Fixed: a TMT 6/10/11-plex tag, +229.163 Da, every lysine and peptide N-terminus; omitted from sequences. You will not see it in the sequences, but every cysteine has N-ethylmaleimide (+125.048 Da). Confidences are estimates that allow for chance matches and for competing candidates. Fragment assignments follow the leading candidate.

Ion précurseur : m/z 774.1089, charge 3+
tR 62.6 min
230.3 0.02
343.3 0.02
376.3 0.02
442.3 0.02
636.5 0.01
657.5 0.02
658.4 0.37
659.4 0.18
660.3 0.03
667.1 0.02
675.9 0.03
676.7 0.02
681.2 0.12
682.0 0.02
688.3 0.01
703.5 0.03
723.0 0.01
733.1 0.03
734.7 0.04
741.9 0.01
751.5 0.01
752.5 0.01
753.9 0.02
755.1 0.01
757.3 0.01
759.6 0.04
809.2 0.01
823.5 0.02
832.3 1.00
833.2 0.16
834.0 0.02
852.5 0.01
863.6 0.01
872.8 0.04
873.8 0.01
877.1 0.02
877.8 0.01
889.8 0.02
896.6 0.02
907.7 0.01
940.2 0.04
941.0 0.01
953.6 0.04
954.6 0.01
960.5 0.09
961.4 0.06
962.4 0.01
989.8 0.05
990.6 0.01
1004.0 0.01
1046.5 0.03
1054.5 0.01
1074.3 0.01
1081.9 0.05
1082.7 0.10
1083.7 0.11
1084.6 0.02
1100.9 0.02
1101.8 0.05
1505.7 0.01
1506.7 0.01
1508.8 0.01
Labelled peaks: 376.3 = y1; 960.5 = y5; 733.1 = y7 2+; 832.3 = y9 2+; 940.2 = y11 2+; 989.8 = y12 2+; 343.3 = b1; 442.3 = b2; 658.4 = b4; 681.2 = b8 2+; 961.4 = y5 13C
What it could be:
1. LVTDPTFKPCQMK - high
Formula: C97[13C]12H177N20[15N]3O27S2
Cleavages seen: 6 of 12
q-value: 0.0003
From protein: Presequence protease, mitochondrial (Pitrm1, Q8K411)
Residues: 841-853
Species: Mus musculus
Neutral mass: 2319.305 Da
Order taken from the database: T3-D4, P5-T6, F7-K8, P9-M12

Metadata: The biological material was derived from Mus musculus. The sample was digested using trypsin. The instrument was LTQ Orbitrap Velos, and the fragmentation method was CID. Low-resolution MS/MS; allow 0.5 m/z on fragment masses.